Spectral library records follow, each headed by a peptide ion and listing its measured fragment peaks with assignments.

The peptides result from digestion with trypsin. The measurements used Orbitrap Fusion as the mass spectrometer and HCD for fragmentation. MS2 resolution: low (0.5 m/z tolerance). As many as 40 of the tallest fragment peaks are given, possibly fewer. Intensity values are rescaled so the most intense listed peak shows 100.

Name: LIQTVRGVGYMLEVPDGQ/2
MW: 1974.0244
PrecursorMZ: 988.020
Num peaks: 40
129.1 6 y1-H2O
136.1 7 imm Y
147.1 6 y1
169.2 5
185.1 5
199.2 7 a2
204.1 12 y2
212.1 5
213.0 14
227.1 6 b2
270.1 9
278.1 7
329.1 8
398.1 17 y4-H2O
399.2 6
415.5 4
416.1 100 y4
417.1 22 y4 iso1
515.2 16 y5
666.3 5 b12 2+
711.5 4 b6
867.5 6 b8
1058.5 5
1071.5 6
1087.5 6 b10
1088.7 5 b10 iso1
1218.6 10 b11
1219.6 5 b11 iso1
1303.7 5 a12
1331.8 6 b12
1332.7 5 b12 iso1
1432.7 4 a13
1460.7 29 b13
1461.7 33 b13 iso1
1462.8 8
1531.8 14 a14
1532.8 18
1559.8 35 b14
1560.8 34 b14 iso1
1561.9 15
Posterior probability: 99%

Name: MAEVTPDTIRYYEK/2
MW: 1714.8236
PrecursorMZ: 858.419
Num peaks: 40
129.0 18 y1-H2O
138.0 17
147.0 17 y1
175.0 24 a2
201.1 24
202.1 11
203.0 24 b2
219.1 38
300.2 15
318.1 19
332.1 53 b3
383.1 12
401.1 12
403.1 14 a4
431.1 13 b4
458.3 27
643.2 17 y10 2+
693.1 13 y11 2+
757.7 15
792.8 13 y13 2+
794.4 15
826.0 20
843.4 11
849.5 25 precursor-H2O 2+
972.5 14 y7
973.6 12
985.5 11
1055.5 17
1056.4 17
1103.6 15
1184.5 100 y9
1185.5 35 y9 iso1
1216.6 13
1285.6 42 y10
1286.6 15 y10 iso1
1326.7 25
1327.6 16
1384.6 13 y11
1397.7 14
1398.8 18
Posterior probability: 99%

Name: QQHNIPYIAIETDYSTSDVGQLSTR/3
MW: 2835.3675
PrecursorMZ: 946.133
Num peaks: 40
129.1 28 b2 2+
136.1 41 imm Y
169.1 43
175.1 33 y1
240.1 44 b2-NH3
311.2 34 b5 2+
349.0 24
363.2 41 y3
398.2 30
476.3 43 y4
483.4 42
497.8 53 b8 2+
524.6 28
533.4 69 b9 2+
598.4 100
599.3 31
604.3 53 y5
621.3 52 b5
661.3 58 y6
726.4 26
760.4 46 y7
875.3 37 y8
881.3 37 b7
962.4 55 y9
965.5 52
966.5 28
994.5 31 b8
1048.4 26 b9-NH3
1057.7 29
1063.5 51 y10
1064.5 34 y10 iso1
1065.6 48 b9
1150.5 71 y11
1151.5 30 y11 iso1
1229.2 32
1313.5 42 y12
1314.6 26 y12 iso1
1387.7 26
1428.5 28 y13
1508.8 25
Posterior probability: 99%

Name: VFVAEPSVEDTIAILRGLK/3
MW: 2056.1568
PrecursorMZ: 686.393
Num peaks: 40
120.2 7 imm F
129.1 5 y1-H2O
171.2 9
185.1 6
201.2 6
219.1 57 a2
220.2 5
247.1 43 b2
248.1 7
300.1 9 y3-NH3
318.2 5 a3
346.1 11 b3
413.2 5
447.2 4
504.7 4 y14 3+
586.4 7 y5
664.8 5 y12 2+
699.4 7
708.0 7 y13 2+
747.5 6 y14-H2O 2+
756.5 100 y14 2+
757.3 12
770.4 12 y7
793.6 12
812.1 13 y15-H2O 2+
813.1 6
821.1 17 y15 2+
856.6 33 y16 2+
857.5 8
891.7 12
906.1 35 y17 2+
907.0 9
984.6 9 y9
1038.7 6
1099.7 8 y10
1100.6 5 y10 iso1
1228.6 13 y11
1229.6 8 y11 iso1
1511.8 6 y14
1512.9 4 y14 iso1
Posterior probability: 99%